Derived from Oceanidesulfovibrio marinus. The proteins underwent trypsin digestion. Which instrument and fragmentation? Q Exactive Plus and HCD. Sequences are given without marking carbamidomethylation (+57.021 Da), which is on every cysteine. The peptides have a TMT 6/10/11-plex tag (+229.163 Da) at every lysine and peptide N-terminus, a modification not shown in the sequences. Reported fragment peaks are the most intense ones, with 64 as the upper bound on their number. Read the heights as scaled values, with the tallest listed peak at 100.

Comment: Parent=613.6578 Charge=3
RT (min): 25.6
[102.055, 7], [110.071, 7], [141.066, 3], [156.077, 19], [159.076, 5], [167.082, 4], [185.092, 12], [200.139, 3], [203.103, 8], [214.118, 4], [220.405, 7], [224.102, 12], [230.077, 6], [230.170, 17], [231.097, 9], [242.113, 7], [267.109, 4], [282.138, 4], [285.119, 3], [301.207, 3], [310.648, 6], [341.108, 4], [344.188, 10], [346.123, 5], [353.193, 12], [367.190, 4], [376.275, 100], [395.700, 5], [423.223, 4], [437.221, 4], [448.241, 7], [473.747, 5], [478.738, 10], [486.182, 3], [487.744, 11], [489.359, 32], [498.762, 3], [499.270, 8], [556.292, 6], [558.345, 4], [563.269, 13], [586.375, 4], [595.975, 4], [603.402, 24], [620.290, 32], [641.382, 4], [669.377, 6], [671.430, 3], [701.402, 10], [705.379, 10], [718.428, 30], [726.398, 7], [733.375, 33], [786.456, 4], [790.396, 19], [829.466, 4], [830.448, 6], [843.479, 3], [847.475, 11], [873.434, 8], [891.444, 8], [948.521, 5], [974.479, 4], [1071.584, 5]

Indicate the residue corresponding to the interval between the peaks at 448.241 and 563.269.
They sit 115.028 apart, and that matches asparagine (N) with deamidation (residue mass 115.027).

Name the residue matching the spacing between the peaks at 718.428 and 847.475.
Between the peaks lies a gap of 129.047, matching glutamate (E), for which the residue mass is 129.043.

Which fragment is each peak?
102.06 is Imm-E | 141.07 is internal GT-H2O | 159.08 is internal GT | 185.09 is internal TT-H2O | 203.10 is internal TT | 230.08 is internal DN | 230.17 is intact tag | 231.10 is internal TE | 301.21 is b1 | 346.12 is internal TED | 376.28 is y1 | 448.24 is b2 | 489.36 is y2 | 499.27 is b3-CH4SO | 556.29 is b4-CH4SO | 563.27 is b3 | 586.38 is y3-NH3 | 603.40 is y3 | 620.29 is b4 | 669.38 is b5-CH4SO | 701.40 is y4-NH3 | 705.38 is a5 | 718.43 is y4 | 726.40 is b6-CH4SO | 733.38 is b5 | 790.40 is b6 | 829.47 is y5-H2O | 830.45 is y5-NH3 | 847.48 is y5 | 873.43 is b7-H2O | 891.44 is b7 | 948.52 is y6 | 974.48 is b8-H2O

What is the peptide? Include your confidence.
AM(ox)N(deam)GIGTTEDNLK, probability 0.99

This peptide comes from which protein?
Rubrerythrin family protein (DQK91_17010, A0A6P1ZDZ5), residues 58 to 70.

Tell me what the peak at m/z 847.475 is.
The ion observed at m/z 847.475 is y5. It represents the last 5 residues (EDNLK), charge 1+.

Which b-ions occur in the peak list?
b1, b2, b3, b4, b5, b6 and b7.